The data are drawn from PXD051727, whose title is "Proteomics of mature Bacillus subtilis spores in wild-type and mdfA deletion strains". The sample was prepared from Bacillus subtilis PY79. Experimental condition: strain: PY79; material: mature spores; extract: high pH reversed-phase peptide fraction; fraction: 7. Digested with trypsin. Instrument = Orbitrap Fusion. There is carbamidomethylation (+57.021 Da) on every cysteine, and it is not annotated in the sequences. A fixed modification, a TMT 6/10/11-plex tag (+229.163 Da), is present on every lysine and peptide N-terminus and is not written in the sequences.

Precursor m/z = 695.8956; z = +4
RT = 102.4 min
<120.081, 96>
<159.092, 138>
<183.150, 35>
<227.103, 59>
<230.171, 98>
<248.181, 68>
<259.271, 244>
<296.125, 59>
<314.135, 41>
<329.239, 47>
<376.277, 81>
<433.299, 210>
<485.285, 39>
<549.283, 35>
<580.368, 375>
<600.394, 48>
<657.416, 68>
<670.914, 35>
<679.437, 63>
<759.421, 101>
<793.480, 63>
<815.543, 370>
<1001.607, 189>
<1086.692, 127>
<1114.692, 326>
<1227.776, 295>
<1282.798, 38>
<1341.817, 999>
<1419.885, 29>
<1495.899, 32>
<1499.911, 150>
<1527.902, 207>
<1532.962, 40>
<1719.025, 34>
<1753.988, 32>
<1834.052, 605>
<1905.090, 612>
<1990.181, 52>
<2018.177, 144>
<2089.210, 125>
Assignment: KLN[+0.9840]GELINWPESFNVFGK, probability 0.98
Chemical formula: C122[13C]12H205N26[15N]3O34
Calculated monoisotopic mass: 2779.5517 Da
Share of listed intensity explained: 62%
Bond coverage: 12 of 17
Source protein: 2-oxoglutarate dehydrogenase E1 component (odhA, P23129)
Precursor neutral mass: 2779.553 Da
Residues the ladder does not order: K1-N3, G4-E5, P10-E11, S12-F13
Annotated peaks: b8 at 1341.817 | y3 at 580.368 | b3 at 815.543 | b6 at 1114.692 | b7 at 1227.776 | y2 at 433.299 | b9 at 1527.902 | b5 at 1001.607 | a9 at 1499.911 | Imm-W at 159.092 | a6 at 1086.692 | cleaved tag at 230.171 | Imm-F at 120.081 | y1 at 376.277 | y4 at 679.437 | y5 at 793.480 | internal-PES-H2O at 296.125 | internal-PE at 227.103 | internal-PES at 314.135 | b11 at 1753.988